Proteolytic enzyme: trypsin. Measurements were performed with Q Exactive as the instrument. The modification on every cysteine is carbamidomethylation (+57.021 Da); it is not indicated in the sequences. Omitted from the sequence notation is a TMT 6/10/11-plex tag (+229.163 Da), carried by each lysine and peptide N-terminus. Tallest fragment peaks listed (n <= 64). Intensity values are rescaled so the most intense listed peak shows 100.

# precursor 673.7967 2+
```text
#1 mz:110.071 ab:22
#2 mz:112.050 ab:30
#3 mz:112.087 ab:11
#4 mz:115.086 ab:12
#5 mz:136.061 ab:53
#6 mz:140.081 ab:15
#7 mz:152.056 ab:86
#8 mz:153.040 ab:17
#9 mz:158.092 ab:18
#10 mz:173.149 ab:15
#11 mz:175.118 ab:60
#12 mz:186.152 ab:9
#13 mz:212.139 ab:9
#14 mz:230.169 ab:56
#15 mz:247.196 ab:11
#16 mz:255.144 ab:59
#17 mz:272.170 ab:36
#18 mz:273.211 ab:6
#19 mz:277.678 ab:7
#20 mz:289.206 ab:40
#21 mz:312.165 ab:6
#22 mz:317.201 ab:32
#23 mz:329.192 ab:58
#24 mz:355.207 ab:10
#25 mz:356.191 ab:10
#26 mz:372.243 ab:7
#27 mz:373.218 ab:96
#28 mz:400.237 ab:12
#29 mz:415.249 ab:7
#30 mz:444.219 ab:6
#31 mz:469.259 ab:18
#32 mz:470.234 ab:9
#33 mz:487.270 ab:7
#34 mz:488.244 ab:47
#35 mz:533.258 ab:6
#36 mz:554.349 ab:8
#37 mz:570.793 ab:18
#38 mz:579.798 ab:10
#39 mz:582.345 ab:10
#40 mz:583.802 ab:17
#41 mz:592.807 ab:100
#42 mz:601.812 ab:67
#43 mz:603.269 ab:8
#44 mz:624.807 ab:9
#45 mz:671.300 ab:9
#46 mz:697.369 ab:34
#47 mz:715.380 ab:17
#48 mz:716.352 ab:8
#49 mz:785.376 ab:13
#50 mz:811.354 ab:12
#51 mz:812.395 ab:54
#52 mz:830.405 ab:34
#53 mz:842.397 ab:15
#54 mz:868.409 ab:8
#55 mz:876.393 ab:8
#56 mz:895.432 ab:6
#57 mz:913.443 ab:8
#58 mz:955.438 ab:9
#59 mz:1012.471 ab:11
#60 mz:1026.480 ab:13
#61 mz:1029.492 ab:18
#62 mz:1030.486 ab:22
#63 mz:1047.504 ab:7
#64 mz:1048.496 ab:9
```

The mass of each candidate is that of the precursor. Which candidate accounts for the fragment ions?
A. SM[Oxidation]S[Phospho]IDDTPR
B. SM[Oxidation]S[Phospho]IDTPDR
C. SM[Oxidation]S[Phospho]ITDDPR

A

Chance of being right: 99%
Identified fragments: 175.118 -> y1 +R, 272.170 -> y2 +P, 373.218 -> y3 +T, 488.244 -> y4 +D, 603.269 -> y5 +D, 716.352 -> y6 +I, 317.201 -> b1 +S, 158.092 -> y1-17, 255.144 -> y2-17, 355.207 -> y3-18, 356.191 -> y3-17, 470.234 -> y4-18, 785.376 -> y7-98, 400.237 -> b2-64, 533.258 -> b3-98, 876.393 -> b6-98, 289.206 -> a1, 624.807 -> parent-98^2, 112.087 -> immonium R-17, 230.169 -> tag ion